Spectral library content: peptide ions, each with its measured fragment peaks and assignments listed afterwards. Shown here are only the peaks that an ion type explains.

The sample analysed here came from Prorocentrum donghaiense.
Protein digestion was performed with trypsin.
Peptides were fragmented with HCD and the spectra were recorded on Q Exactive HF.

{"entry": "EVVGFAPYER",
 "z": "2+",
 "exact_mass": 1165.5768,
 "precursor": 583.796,
 "data": {"938.473": [301, "y8"],"839.402": [525, "y7"],"782.380": [139, "y6"],"635.313": [271, "y5"],"564.277": [390, "y4"],"547.248": [72, "y4-NH3"],"367.197": [117, "b4-H2O"],"310.177": [125, "b3-H2O"],"304.163": [79, "y2"],"229.118": [376, "b2"],"211.107": [167, "b2-H2O"],"205.097": [56, "internal GF"],"201.123": [999, "a2"],"177.101": [69, "internal GF-CO"],"175.119": [238, "y1"],"136.075": [95, "imm Y"],"120.081": [346, "imm F"],"102.055": [107, "a1"]}}
Reliability: secure, 99%

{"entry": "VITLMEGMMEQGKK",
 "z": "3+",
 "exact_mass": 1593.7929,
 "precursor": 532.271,
 "data": {"1168.505": [179, "y10"],"1037.472": [208, "y9"],"908.442": [102, "y8"],"720.360": [48, "y6"],"589.330": [51, "y5"],"332.231": [50, "y3"],"261.089": [64, "internal ME"],"215.138": [305, "internal IT"],"213.158": [90, "b2"],"197.128": [55, "internal IT-H2O"],"187.143": [750, "internal IT-CO"],"185.164": [999, "a2"],"147.112": [67, "y1"],"130.086": [51, "y1-NH3"],"129.102": [71, "y1-H2O"],"104.053": [328, "imm M"],"101.071": [46, "imm Q"]}}
Reliability: secure, 99%